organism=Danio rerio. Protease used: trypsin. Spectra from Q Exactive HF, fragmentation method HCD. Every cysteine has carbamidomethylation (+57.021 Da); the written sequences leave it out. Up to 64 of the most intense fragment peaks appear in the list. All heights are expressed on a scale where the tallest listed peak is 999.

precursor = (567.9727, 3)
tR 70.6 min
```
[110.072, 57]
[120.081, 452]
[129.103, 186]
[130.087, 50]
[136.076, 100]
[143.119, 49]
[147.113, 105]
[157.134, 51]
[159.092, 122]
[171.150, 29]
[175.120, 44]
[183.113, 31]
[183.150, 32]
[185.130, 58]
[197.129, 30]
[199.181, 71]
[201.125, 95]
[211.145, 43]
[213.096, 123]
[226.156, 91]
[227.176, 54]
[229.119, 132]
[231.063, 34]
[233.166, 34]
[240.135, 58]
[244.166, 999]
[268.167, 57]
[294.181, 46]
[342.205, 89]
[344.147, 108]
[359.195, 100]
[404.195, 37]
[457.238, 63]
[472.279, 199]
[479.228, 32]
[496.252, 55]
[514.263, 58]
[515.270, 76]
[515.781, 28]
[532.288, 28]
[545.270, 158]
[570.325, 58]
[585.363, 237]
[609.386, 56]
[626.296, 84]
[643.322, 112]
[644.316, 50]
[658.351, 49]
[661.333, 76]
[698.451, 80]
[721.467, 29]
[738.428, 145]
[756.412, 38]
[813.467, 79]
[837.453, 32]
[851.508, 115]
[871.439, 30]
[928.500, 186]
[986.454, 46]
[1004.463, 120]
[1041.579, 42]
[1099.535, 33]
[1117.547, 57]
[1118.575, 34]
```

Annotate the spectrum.
- imm F, 120.081
- y1-H2O, 129.103
- y1-NH3, 130.087
- y1, 147.113
- internal LI-CO, 199.181
- internal LD-CO, 201.125
- y2-H2O, 226.156
- internal LI, 227.176
- internal LD, 229.119
- internal DD, 231.063
- b2-H2O, 240.135
- y2, 244.166
- internal DLI, 342.205
- internal LDD, 344.147
- y3, 359.195
- internal GQAF, 404.195
- y4, 472.279
- b5-H2O, 496.252
- b5, 514.263
- y5, 585.363
- b6-H2O, 643.322
- b6, 661.333
- y6, 698.451
- b7-H2O, 756.412
- y7, 813.467
- b8-H2O, 871.439
- y8, 928.500
- b9-H2O, 986.454
- b9, 1004.463
- y9, 1041.579
- b10-H2O, 1099.535
- b10, 1117.547

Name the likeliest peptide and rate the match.
EKGQAFLDDLILDPK
Assignment confidence: 99%
Close rivals: none

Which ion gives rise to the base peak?
m/z 244.166 = y2; the last 2 residues (PK), charge 1+.

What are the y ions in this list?
y1, y2, y3, y4, y5, y6, y7, y8 and y9.